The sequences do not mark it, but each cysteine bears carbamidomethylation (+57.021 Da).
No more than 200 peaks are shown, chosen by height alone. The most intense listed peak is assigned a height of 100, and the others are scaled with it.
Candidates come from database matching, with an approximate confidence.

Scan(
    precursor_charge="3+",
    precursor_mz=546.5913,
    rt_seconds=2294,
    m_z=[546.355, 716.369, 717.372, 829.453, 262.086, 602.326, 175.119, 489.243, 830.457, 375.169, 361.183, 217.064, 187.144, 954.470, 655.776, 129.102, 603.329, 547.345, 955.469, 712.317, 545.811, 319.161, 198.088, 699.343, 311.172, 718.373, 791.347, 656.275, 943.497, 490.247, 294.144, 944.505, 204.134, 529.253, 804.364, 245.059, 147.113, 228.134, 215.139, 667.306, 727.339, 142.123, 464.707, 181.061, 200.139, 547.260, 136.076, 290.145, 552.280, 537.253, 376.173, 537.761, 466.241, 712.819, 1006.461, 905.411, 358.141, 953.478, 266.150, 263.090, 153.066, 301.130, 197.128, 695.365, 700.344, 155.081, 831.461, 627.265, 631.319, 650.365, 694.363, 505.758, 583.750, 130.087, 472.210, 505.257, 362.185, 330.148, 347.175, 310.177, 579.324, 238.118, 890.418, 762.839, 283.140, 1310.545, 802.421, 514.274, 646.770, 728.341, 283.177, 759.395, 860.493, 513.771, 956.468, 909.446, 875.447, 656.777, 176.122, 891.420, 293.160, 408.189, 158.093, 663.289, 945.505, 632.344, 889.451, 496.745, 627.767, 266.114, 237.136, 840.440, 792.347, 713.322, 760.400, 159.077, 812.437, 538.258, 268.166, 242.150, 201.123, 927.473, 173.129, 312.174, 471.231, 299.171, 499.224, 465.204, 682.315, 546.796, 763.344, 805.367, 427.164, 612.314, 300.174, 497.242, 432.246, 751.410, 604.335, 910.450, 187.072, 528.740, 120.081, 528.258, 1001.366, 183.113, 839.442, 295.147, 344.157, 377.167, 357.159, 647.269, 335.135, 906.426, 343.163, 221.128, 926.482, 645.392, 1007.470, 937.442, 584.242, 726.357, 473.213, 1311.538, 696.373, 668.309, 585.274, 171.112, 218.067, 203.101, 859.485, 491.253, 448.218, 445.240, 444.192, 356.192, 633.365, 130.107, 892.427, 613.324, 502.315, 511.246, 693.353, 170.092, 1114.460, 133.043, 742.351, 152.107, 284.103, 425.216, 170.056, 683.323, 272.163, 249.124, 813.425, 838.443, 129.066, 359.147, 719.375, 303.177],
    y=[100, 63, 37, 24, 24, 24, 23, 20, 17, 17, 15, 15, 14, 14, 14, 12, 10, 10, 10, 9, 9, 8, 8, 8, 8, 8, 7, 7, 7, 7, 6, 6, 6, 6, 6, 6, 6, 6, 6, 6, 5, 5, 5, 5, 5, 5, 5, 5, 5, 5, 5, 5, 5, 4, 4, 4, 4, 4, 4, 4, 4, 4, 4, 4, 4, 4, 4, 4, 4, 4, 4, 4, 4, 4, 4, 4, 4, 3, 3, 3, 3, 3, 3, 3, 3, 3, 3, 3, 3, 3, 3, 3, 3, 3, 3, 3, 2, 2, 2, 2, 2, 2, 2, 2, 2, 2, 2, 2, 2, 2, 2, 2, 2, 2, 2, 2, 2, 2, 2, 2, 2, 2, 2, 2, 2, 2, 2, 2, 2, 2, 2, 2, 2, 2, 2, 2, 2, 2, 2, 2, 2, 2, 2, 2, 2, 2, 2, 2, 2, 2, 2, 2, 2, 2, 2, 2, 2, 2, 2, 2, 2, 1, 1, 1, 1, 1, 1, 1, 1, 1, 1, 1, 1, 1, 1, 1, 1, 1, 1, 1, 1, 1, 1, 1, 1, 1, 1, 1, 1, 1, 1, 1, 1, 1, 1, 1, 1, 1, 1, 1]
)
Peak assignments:
147.113: y1 +K
310.177: y2 +Y
552.280: y5 +GGQ
667.306: y6 +D
804.364: y7 +H
905.411: y8 +T
1006.461: y9 +T
583.750: y10(2+) +C
627.265: y11(2+) +S
1310.545: y12 +G
655.776: y12(2+)
712.317: y13(2+) +L
762.839: y14(2+) +T
215.139: b2 +IT
129.102: y1-H2O
130.087: y1-NH3
646.770: y12-H2O(2+)
197.128: b2-H2O
187.144: a2
133.043: imm. C(cam)
136.076: imm. Y
130.107: y1-H2O iso1
627.767: y11(2+) iso1
647.269: y12-H2O(2+) iso1
656.275: y12(2+) iso1
656.777: y12(2+) iso2
668.309: y6 iso1
712.819: y13(2+) iso1
713.322: y13(2+) iso2
763.344: y14(2+) iso1
805.367: y7 iso1
1007.470: y9 iso1
1311.538: y12 iso1
Best match: ITLGSCTTHDGGQYK
Confidence in the match: 0.99
Elemental formula: C68H108N20O25S
Calculated monoisotopic mass: 1636.7515 Da
Explained intensity: 15%
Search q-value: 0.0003
Protein: Phosphatidylinositol-4-phosphate 5-kinase (PBR_2623, D8DYX8)
Species: Segatella baroniae
Observed mass: 1636.752 Da
Order not shown by the fragments: G11-Q13

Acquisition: Species sampled: Segatella baroniae B14. Proteins were proteolysed with trypsin. Run on Q Exactive HF, fragmented with HCD.